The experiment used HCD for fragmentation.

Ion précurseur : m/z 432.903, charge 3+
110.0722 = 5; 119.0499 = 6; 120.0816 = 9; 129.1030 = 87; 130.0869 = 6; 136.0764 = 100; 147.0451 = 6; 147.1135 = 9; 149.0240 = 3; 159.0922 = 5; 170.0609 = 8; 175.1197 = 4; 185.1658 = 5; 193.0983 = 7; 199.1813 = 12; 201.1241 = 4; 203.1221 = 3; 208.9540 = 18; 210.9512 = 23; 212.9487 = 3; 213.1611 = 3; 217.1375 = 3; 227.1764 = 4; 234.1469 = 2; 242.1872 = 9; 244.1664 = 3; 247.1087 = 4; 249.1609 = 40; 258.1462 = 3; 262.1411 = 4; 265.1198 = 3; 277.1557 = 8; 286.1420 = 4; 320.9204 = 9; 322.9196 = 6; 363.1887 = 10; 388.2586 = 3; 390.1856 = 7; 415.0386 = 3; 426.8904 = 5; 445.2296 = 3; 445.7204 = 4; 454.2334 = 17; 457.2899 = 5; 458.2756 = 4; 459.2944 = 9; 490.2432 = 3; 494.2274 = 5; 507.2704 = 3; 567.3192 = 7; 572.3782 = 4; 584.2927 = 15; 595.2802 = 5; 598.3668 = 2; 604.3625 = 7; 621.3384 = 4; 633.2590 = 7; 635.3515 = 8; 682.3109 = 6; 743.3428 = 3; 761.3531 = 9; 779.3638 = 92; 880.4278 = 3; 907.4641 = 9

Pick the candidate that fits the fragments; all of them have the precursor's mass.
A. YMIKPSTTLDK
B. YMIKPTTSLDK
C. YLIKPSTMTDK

C; YLIKPSTMTDK.

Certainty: 99%
Peaks accounted for: 129.1030 is y1-H2O, 130.0869 is y1-NH3, 136.0764 is imm(Y), 147.1135 is y1, 199.1813 is int LI-CO, 227.1764 is int LI, 242.1872 is int IK, 249.1609 is a2, 262.1411 is y2, 277.1557 is b2, 286.1420 is int PST, 363.1887 is y3, 390.1856 is y7^2, 445.2296 is y8-H2O^2, 445.7204 is y8-NH3^2, 454.2334 is y8^2, 494.2274 is y4, 567.3192 is y10^2, 595.2802 is y5, 598.3668 is b5-NH3, 633.2590 is int PSTMTD, 682.3109 is y6, 761.3531 is y7-H2O, 779.3638 is y7, 907.4641 is y8